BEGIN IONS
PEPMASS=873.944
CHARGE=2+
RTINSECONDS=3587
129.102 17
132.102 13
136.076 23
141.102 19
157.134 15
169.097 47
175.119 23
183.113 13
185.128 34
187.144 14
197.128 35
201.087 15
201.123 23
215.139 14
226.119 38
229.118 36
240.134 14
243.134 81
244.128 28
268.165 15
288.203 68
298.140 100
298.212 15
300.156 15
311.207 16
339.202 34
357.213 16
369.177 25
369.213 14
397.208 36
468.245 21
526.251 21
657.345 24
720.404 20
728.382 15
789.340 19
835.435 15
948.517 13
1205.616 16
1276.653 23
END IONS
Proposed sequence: LADGYDATIVAPAEVEL
Posterior probability: 90%
Modifications: none
Chemical formula: C78H123N17O28
Intensity explained: 46%
Cleavages seen: 5 of 16
Protein's organism: Aliivibrio salmonicida
Precursor neutral mass: 1745.873 Da
Order not shown by the fragments: L1-A2, G4-V10, P12-E16
Peak assignments: y(1) = 132.102, y(6) = 657.345, y(7) = 728.382, b(2) = 185.128, b(3) = 300.156, y(2)-H2O = 243.134, b(8)-H2O = 789.340, a(2) = 157.134, int. APA = 240.134, int. VAP = 268.165, int. PAE = 298.140, int. VAPA = 339.202, int. APAE = 369.177, int. PAEV = 397.208, int. PAEVE = 526.251, Y immonium = 136.076
Another precursor seems to contribute: AATILAEQLDAFVDLR [z=2] - y(1) = 175.119, b(3) = 244.128, y(2) = 288.203, b(4) = 357.213, y(6) = 720.404, y(7) = 835.435, y(8) = 948.517, y(10) = 1205.616, y(11) = 1276.653

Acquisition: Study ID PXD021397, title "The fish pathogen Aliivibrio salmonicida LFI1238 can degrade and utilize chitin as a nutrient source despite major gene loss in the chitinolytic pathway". Species: Aliivibrio salmonicida LFI1238. Sample conditions: strain: LFI1238; medium: minimal medium with 1% beta-chitin as sole carbon source; time: mid-exponential phase. Peptides were produced with trypsin as the protease. Instrument used: Q Exactive. Fragmentation used: HCD.